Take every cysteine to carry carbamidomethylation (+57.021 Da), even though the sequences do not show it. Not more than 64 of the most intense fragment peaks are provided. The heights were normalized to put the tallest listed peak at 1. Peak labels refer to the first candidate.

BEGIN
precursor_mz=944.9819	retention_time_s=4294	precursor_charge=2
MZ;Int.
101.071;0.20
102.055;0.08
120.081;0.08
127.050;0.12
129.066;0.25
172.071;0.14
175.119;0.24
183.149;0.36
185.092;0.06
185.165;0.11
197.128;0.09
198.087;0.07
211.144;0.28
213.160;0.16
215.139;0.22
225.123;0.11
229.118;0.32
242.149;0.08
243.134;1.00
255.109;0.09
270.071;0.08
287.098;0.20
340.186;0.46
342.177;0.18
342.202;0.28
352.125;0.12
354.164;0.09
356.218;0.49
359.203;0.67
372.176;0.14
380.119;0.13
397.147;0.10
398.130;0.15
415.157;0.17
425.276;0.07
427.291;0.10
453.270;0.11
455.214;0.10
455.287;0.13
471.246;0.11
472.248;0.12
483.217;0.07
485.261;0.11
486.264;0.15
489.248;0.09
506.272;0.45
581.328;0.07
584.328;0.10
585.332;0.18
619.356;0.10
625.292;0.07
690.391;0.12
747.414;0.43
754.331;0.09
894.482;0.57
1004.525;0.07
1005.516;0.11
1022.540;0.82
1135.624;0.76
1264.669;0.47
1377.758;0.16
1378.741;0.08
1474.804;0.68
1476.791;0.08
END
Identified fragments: [(175.119, "y1 +R"), (359.203, "y3 +PS"), (506.272, "y4 +F"), (619.356, "y5 +I"), (690.391, "y6 +A"), (747.414, "y7 +G"), (894.482, "y8 +F"), (1022.540, "y9 +Q"), (1135.624, "y10 +I"), (1264.669, "y11 +E"), (1377.758, "y12 +L"), (1474.804, "y13 +P"), (129.066, "b2 +GA"), (415.157, "b5 +GND"), (625.292, "b7 +PL"), (754.331, "b8 +E"), (342.177, "y3-NH3"), (489.248, "y4-NH3"), (1004.525, "y9-H2O"), (1005.516, "y9-NH3"), (397.147, "b5-H2O"), (398.130, "b5-NH3"), (101.071, "a2"), (172.071, "int. GN"), (183.149, "int. PL-CO"), (185.092, "int. PS"), (211.144, "int. PL"), (215.139, "int. LE-CO"), (225.123, "int. LE-H2O"), (242.149, "int. IQ"), (243.134, "int. LE"), (287.098, "int. GND"), (340.186, "int. PLE"), (356.218, "int. LEI"), (453.270, "int. PLEI"), (455.214, "int. DPLE"), (581.328, "int. PLEIQ"), (102.055, "immonium E"), (120.081, "immonium F")]
First choice: GAGNDPLEIQFGAIFPSR
Reliability: 0.99
Calculated mass: 1887.9479 Da | Precursor mass error: +0.7 ppm | Share of listed intensity explained: 78% | Protein: Phycobiliprotein ApcE (apcE, P28035) | Protein positions: 454-471 | Protein's organism: Synechococcus sp. | Order not shown by the fragments: G1-A2, G3-D5, P16-S17

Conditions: In terms of species, the sample is from Synechococcus elongatus PCC 7942 = FACHB-805. The study examines how thylakoid membranes and photosynthetic complexes are formed in the cyanobacterium Synechococcus elongatus PCC 7942. Thylakoid biogenesis was modulated by light: cultures were grown 14 days under growth light or high light, then the high-light culture was moved to low light for 5 days. Thylakoid membrane proteomes were compared across these stages by label-free quantification. Experimental condition: strain: PCC 7942; material: isolated thylakoid membranes; genotype: wild type; medium: BG11; treatment: growth light (40 µmol photons m-2 s-1); time: 14 days. The protease used was trypsin. MS/MS acquired on Q Exactive.